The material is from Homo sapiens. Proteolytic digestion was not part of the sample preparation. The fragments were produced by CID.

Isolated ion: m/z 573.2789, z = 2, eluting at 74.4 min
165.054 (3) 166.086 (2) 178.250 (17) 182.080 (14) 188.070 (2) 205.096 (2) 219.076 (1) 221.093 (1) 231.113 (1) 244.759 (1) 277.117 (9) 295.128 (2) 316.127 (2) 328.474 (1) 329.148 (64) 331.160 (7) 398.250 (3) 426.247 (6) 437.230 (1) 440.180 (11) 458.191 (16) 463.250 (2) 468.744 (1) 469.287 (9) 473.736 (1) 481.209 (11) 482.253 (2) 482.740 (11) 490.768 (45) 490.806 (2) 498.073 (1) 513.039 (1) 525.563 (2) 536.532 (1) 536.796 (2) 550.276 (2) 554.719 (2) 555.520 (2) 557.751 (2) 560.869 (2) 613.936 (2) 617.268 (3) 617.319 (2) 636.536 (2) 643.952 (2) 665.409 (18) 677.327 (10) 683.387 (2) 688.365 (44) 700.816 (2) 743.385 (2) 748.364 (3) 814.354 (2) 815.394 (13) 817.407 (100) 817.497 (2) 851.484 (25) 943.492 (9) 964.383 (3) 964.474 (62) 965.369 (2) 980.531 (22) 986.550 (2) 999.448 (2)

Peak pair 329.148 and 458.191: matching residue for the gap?
It works out to 129.043, which fits glutamate (E) (residue mass 129.043).

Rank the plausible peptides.
KSDPFLEFY
Match probability: 0.99
Other possibilities: -

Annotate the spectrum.
182.080 [y1] | 277.117 [int. EF] | 329.148 [y2] | 331.160 [b3] | 440.180 [y3-18] | 458.191 [y3] | 473.736 [b8-18^2+] | 482.740 [b8^2+] | 688.365 [b6] | 815.394 [y6] | 817.407 [b7] | 964.474 [b8] | 999.448 [y8-18]
Further peaks fit a co-eluting peptide: RLQAPVWEF [z=2] - 166.086 [y1] | 295.128 [y2] | 398.250 [b3] | 469.287 [b4] | 481.209 [y3] | 665.409 [b6] | 677.327 [y5] | 748.364 [y6] | 851.484 [b7] | 980.531 [b8]